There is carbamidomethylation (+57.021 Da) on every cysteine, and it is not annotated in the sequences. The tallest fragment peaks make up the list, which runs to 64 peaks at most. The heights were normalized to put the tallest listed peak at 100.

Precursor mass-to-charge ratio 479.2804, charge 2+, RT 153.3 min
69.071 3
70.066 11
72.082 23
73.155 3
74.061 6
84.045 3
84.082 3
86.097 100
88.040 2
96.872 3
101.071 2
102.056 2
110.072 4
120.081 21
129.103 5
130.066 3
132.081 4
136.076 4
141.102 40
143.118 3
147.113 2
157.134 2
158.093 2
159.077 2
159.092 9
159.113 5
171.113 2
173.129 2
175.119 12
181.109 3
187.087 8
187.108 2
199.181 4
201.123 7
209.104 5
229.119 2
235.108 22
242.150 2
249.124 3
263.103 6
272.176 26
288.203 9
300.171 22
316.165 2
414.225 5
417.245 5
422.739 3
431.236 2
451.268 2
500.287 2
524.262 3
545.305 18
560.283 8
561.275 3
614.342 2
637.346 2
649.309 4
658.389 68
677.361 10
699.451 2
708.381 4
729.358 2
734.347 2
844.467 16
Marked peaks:
175.119  y(1) +R
288.203  y(2) +L
417.245  y(3) +E
545.305  y(4) +Q
658.389  y(5) +L
844.467  y(6) +W
422.739  y(6)^2
300.171  b(2) +IW
158.093  y(1)-17
414.225  y(6)-17^2
272.176  a(2)
242.150  int(LQ)
84.045  immonium E-18
86.097  immonium L/I
101.071  immonium Q
102.056  immonium E
159.092  immonium W
Assignment: IWLQELR
Posterior probability: 99%
Next best: none
Theoretical neutral mass: 956.5444 Da; Precursor error: +2.0 ppm; Intensity explained: 54%; Bond coverage: 6 of 6; Neutral mass: 956.546 Da; Order not shown by the fragments: none

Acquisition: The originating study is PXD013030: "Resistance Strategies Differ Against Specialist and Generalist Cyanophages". Sample conditions: organism: Synechococcus; treatment: cyanophage infection. Proteins were proteolysed with trypsin. Spectra were acquired by HCD fragmentation; the instrument was Q Exactive.